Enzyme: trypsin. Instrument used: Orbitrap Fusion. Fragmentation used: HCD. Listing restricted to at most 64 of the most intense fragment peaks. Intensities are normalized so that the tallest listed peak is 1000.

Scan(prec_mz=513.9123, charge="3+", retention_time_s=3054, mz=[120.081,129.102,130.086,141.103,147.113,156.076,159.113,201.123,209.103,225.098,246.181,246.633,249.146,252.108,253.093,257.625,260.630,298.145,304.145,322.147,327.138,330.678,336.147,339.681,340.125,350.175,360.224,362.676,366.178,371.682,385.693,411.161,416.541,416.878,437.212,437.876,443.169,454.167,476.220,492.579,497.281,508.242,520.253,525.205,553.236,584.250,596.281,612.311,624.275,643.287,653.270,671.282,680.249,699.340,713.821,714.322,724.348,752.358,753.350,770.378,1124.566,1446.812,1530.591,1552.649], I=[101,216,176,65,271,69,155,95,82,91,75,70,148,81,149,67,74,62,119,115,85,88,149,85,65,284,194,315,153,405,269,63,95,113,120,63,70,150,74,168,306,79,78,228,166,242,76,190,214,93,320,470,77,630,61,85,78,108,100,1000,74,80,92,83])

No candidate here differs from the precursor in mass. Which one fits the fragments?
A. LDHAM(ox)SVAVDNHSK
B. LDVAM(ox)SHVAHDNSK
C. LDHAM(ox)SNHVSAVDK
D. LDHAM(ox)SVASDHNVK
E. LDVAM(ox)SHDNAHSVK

Candidate D.

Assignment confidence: firm
Fragment annotation: 770.378 y7, 699.340 y6, 671.282 b6, 653.270 b6-H2O, 497.281 y4, 350.175 y6++, 147.113 y1, 385.693 y7++, 584.250 b5, 129.102 y1-H2O, 360.224 y3, 612.311 y5, 130.086 y1-NH3, 492.579 parent-CH4SO+++, 366.178 b3, 454.167 int. SDHN, 336.147 b6++, 253.093 int. DH, 249.146 y4++, 437.212 b4, 753.350 y7-NH3, 201.123 a2, 643.287 a6, 225.098 int. DH-CO, 714.322 y13++ iso1, 327.138 b6-H2O++, 209.103 int. HA, 252.108 int. HN, 508.242 parent-NH3+++, 520.253 b5-CH4SO, 246.181 y2, 476.220 y13+++, 443.169 int. HAM(ox)S, 340.125 int. SDH, 437.876 y12+++, 411.161 int. ASDH, 298.145 y5-NH3++, 713.821 y13++